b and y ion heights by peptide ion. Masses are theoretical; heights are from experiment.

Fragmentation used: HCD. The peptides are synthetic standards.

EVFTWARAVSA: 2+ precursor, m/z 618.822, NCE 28
[1008.526]=100 = y9+;
[760.410]=97 = y7+;
[177.087]=90 = y2+;
[574.331]=85 = y6+;
[861.458]=81 = y8+;
[229.118]=67 = b2+;
[1060.557]=43 = b9+;
[503.294]=30 = y5+;
[961.489]=26 = b8+;
[431.233]=14 = y8++;
[481.248]=12 = b8++;
[376.187]=9 = b3+;
[890.452]=9 = b7+;
[477.234]=8 = b4+;
[504.767]=6 = y9++;
[276.155]=5 = y3+;
[445.730]=5 = b7++;
[380.709]=4 = y7++

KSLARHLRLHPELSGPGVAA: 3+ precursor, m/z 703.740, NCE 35
[925.529]=100 = b17++;
[848.492]=69 = b15++;
[161.092]=25 = y2+;
[719.923]=22 = b12++;
[606.875]=17 = b10++;
[776.465]=9 = b13++;
[975.063]=9 = b18++;
[819.981]=6 = b14++;
[806.500]=4 = b7+;
[414.235]=3 = y5+;
[556.357]=3 = b5+;
[897.018]=3 = b16++;
[655.402]=1 = b11++

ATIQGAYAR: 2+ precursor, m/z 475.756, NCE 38
[537.278]=100 = y5+;
[665.337]=65 = y6+;
[175.119]=30 = y1+;
[778.421]=22 = y7+;
[173.092]=15 = b2+;
[246.156]=13 = y2+;
[409.219]=12 = y3+;
[480.257]=11 = y4+;
[879.468]=1 = y8+

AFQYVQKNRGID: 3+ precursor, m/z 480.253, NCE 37
[830.448]=100 = y7+;
[702.389]=93 = y6+;
[574.294]=79 = y5+;
[929.516]=69 = y8+;
[546.793]=38 = y9++;
[219.113]=36 = b2+;
[465.262]=29 = y8++;
[1092.580]=29 = y9+;
[460.251]=21 = y4+;
[134.045]=19 = y1+;
[415.728]=19 = y7++;
[684.357]=12 = y11++;
[347.171]=10 = b3+;
[610.823]=10 = y10++;
[351.698]=7 = y6++

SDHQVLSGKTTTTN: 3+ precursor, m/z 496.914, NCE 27
[133.061]=100 = y1+;
[567.252]=67 = b5+;
[809.400]=29 = y8+;
[468.184]=24 = b4+;
[680.336]=20 = b6+;
[234.108]=19 = y2+;
[340.125]=8 = b3+;
[722.368]=8 = y7+;
[577.794]=7 = b11++;
[628.318]=7 = b12++;
[340.672]=6 = b6++;
[678.841]=6 = b13++;
[384.188]=5 = b7++;
[767.368]=5 = b7+;
[284.130]=4 = b5++;
[527.270]=4 = b10++;
[665.346]=4 = y6+;
[405.204]=2 = y8++;
[537.251]=2 = y5+;
[824.390]=2 = b8+;
[335.156]=1 = y3+;
[476.746]=1 = b9++;
[922.484]=1 = y9+;
[952.485]=1 = b9+;
[1053.532]=1 = b10+

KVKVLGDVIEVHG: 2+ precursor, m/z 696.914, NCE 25
[659.398]=100 = b12++;
[213.098]=93 = y2+;
[583.332]=93 = y11++;
[1180.730]=67 = b11+;
[825.410]=53 = y8+;
[938.494]=53 = y9+;
[1037.563]=40 = y10+;
[312.167]=33 = y3+;
[228.171]=27 = b2+;
[455.334]=27 = b4+;
[568.418]=27 = b5+;
[632.867]=27 = y12++;
[1081.662]=27 = b10+;
[356.266]=20 = b3+;
[1165.658]=20 = y11+;
[441.209]=13 = y4+;
[653.362]=13 = y6+;
[740.466]=13 = b7+;
[541.334]=7 = b10++;
[554.293]=7 = y5+;
[839.535]=7 = b8+;
[952.619]=7 = b9+